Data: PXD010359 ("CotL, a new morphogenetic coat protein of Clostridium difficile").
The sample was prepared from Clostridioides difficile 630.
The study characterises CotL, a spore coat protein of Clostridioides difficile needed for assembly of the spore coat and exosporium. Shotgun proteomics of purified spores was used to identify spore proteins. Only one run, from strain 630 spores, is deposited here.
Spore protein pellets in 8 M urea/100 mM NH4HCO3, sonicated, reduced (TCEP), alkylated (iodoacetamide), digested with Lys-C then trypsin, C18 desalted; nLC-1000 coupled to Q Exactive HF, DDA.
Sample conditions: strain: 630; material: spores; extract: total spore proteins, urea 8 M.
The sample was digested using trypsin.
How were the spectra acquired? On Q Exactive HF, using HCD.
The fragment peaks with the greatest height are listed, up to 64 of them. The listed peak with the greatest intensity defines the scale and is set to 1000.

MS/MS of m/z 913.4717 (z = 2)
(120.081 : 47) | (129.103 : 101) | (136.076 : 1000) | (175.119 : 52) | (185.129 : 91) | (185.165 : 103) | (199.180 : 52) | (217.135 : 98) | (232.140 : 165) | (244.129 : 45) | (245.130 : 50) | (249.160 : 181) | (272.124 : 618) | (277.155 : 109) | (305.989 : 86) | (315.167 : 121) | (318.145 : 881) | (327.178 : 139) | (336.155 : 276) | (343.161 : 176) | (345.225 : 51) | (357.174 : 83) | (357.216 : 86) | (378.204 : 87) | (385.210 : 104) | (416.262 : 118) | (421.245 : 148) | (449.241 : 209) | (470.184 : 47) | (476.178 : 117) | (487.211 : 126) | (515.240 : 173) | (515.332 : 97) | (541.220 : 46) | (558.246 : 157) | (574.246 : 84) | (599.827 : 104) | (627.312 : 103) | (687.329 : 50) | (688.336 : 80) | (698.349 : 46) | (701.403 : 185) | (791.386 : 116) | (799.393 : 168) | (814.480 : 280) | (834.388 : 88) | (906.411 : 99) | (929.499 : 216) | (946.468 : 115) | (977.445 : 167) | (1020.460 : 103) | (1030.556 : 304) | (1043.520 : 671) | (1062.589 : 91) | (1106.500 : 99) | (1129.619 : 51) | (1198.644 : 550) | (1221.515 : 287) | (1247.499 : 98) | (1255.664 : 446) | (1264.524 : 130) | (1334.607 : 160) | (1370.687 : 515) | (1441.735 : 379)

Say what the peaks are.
[(272.12, "b3"), (1198.64, "y12"), (1370.69, "y14"), (1255.66, "y13"), (1441.74, "y15"), (1030.56, "y10"), (814.48, "y8"), (929.50, "y9"), (701.40, "y7"), (232.14, "y2"), (416.26, "y4"), (385.21, "b4"), (599.83, "y12 2+"), (515.33, "y5"), (357.22, "a4"), (175.12, "y1"), (345.23, "y3"), (244.13, "a3")]

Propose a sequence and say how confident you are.
GDVIADGPATDLGEVALGR
Match probability: 99%
Alternative assignments: none in contention

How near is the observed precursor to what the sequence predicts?
The error is +3.9 ppm relative to the theoretical m/z of 913.4682.

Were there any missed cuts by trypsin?
No missed sites.

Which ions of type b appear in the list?
b3 and b4.

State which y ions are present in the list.
y1, y2, y3, y4, y5, y7, y8, y9, y10, y12, y13, y14 and y15.